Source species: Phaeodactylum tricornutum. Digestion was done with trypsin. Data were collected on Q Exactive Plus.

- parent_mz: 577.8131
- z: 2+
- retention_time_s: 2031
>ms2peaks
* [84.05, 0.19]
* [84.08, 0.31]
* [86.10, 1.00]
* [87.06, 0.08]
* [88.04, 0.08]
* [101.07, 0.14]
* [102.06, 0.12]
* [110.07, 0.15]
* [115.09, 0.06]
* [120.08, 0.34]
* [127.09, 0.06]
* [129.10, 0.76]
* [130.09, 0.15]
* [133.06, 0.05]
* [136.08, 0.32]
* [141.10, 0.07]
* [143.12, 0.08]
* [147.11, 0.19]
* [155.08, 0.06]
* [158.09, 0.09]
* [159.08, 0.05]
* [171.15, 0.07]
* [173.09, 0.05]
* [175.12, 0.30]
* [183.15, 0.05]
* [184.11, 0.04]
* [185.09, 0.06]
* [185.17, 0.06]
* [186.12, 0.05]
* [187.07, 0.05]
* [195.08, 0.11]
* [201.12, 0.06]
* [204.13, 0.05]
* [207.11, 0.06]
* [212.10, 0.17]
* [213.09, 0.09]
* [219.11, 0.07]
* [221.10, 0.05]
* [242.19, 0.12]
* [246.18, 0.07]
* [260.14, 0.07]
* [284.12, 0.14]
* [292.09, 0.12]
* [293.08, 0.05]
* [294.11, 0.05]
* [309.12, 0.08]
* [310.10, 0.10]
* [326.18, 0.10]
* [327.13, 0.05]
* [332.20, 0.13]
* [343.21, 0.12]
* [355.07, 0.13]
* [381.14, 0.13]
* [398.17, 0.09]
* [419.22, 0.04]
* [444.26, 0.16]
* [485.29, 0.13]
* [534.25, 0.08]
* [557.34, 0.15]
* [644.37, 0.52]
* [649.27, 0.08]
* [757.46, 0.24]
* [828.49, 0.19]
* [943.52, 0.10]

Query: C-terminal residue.
That is arginine (R).

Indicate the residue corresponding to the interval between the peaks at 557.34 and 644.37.
Observed difference: 87.03. Matching residue: serine (S). Residue mass: 87.03.

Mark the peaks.
L/I immonium = 86.10, a1 = 87.06, D immonium = 88.04, y1-NH3 = 158.09, internal DA-CO = 159.08, y1 = 175.12, a2 = 184.11, internal PD-CO = 185.09, internal DA = 187.07, b2-NH3 = 195.08, internal LS = 201.12, b2 = 212.10, internal PD = 213.09, internal PDA = 284.12, b3-H2O = 309.12, b3-NH3 = 310.10, y3-NH3 = 326.18, b3 = 327.13, y3 = 343.21, b4-NH3 = 381.14, b4 = 398.17, y4 = 444.26, y5 = 557.34, y6 = 644.37, y7 = 757.46, y8 = 828.49, y9 = 943.52

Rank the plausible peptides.
NPDALSITPAR
Conf.: almost certain
Could also be: none found

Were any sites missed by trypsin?
None present.